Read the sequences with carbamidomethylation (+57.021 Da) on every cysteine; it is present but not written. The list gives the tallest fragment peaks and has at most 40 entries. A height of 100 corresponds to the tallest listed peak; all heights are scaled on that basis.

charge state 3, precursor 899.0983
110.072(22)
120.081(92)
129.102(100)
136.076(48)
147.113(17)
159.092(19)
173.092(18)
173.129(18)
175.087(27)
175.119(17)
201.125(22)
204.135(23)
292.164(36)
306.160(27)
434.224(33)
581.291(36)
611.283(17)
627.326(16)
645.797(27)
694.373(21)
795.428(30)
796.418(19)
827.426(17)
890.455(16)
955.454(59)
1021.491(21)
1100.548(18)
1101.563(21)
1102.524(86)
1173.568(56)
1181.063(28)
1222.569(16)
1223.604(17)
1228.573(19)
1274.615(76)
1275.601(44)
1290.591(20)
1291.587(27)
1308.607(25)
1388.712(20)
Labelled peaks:
  147.113 y1
  204.135 y2
  434.224 y4
  581.291 y5
  694.373 y6
  795.428 y7
  955.454 y8
  1102.524 y9
  1173.568 y10
  1274.615 y11
  292.164 b2
  1021.491 b9
  611.283 b11^2
  1308.607 b12
  129.102 y1-H2O
  1290.591 b12-H2O
  1291.587 b12-NH3
  645.797 b12-H2O^2
  173.092 int TA
  173.129 int SI-CO
  201.125 int SI
  120.081 imm F
  136.076 imm Y
Peptide call: YKPESDSITAESITAFCTLFTEGK, 99%
PTMs: only the fixed ones
Chemical formula: C119H183N27O42S
Error: -0.1 ppm
Backbone bonds with an ion: 14 of 23
Precursor neutral mass: 2694.273 Da
Residues the ladder does not order: Y1-K2, P3-T9, A10-E11, T21-E22

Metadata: organism=Scophthalmus maximus. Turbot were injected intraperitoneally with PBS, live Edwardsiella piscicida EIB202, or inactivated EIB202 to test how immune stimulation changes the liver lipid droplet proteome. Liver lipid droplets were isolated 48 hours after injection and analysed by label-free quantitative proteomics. Conditions of this sample: material: liver lipid droplets; time: 48 hours post-injection; treatment: PBS injection (control). The digestion used trypsin. How were the spectra acquired? On Q Exactive HF, using HCD.